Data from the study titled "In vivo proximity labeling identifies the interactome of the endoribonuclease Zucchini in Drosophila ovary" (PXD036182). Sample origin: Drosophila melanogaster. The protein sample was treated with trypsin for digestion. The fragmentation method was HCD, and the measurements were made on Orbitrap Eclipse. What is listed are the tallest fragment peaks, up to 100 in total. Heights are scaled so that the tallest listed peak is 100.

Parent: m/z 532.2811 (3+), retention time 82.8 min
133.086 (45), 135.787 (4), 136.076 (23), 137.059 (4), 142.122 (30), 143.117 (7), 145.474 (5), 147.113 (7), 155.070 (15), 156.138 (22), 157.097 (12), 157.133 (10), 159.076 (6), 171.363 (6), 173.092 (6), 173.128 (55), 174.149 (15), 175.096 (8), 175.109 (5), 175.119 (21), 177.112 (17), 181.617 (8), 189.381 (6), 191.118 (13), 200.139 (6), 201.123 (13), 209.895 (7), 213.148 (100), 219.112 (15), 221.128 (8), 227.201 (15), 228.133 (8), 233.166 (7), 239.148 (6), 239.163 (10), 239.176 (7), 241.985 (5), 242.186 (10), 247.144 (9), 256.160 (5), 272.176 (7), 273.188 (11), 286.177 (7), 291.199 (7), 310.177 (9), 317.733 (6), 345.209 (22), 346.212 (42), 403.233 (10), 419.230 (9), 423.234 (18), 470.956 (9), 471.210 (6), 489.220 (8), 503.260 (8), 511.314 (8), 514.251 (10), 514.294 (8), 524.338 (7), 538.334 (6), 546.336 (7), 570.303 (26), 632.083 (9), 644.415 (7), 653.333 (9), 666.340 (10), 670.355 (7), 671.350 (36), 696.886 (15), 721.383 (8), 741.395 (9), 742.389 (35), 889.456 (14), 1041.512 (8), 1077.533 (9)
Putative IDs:
  TVAFVSTFATFFTR [99%]
Mods: none; Theoretical neutral mass: 1593.8191 Da; Intensity explained: 23%; Backbone bonds with an ion: 9 of 13; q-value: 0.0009; Protein's organism: Drosophila melanogaster; Residues the ladder does not order: T1-V2, A3-F4, S6-T7, F12-T13
Ion assignments: a2 at 173.128, y1 at 175.119, b2 at 201.123, b4 at 419.230, y3 at 423.234, y4 at 570.303, y5 at 671.350, y6 at 742.389, y7 at 889.456, y9 at 1077.533